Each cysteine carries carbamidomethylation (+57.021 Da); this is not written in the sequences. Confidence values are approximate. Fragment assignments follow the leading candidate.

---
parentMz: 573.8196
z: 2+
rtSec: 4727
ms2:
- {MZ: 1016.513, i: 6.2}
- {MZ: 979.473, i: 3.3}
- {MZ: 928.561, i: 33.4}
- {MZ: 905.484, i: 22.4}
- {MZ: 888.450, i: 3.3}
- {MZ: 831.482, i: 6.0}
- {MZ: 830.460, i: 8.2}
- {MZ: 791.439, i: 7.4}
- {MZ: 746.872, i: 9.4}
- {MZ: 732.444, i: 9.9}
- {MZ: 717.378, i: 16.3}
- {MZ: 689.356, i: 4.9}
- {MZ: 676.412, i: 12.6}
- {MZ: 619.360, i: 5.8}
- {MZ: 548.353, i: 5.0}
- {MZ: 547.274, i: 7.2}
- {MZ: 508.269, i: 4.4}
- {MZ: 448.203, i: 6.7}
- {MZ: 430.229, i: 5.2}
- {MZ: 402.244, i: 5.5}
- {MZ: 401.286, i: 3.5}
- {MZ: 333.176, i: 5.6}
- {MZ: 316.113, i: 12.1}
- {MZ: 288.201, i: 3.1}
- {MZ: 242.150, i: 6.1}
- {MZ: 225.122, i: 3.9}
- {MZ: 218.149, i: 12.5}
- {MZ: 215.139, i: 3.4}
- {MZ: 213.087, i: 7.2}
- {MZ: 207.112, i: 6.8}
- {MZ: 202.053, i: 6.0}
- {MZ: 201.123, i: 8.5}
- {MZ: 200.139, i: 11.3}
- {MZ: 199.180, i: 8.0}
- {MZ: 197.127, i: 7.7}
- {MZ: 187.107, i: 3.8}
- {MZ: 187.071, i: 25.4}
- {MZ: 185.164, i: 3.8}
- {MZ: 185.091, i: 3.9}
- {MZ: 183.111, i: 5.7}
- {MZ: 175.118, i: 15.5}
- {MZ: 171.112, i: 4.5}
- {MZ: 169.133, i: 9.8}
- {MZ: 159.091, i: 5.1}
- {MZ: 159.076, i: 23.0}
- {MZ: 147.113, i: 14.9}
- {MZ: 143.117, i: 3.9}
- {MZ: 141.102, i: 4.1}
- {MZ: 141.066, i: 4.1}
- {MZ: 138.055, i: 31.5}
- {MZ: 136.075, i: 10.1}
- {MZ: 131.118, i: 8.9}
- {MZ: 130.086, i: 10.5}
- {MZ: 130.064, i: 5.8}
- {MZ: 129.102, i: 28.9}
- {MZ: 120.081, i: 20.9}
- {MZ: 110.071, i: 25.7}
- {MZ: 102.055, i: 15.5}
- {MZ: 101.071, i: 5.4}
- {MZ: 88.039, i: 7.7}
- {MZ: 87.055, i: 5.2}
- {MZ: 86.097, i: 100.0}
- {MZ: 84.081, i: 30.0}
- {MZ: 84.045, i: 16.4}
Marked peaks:
175.12 y1 +R
288.20 y2 +L
401.29 y3 +L
548.35 y4 +F
676.41 y6 +GA
791.44 y7 +D
905.48 y8 +N
242.15 b2 +IQ
888.45 y8-NH3
1016.51 y9-NH3
508.27 y9-H2O(2+)
225.12 b2-NH3
84.05 Imm-Q-NH3
86.10 Imm-L/I
87.06 Imm-N
88.04 Imm-D
101.07 Imm-Q
120.08 Imm-F
Putative peptide: IQNDGAFLLR [almost certain, 99%]
Calculated mass: 1145.6193 Da
Precursor error: +4.7 ppm
Share of listed intensity explained: 34%
Source protein: Phosphoinositide phospholipase C (MEDL_50967, A0A8S3U4V6)
Position in protein: 652-661
Residues the ladder does not order: I1-Q2, G5-A6

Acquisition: The sample under study is from Mytilus edulis. Sample details: material: digestive gland mitochondria; extract: phosphoprotein enrichment; treatment: normoxic control. Protein cleavage by trypsin. The mass spectrometer was Q Exactive.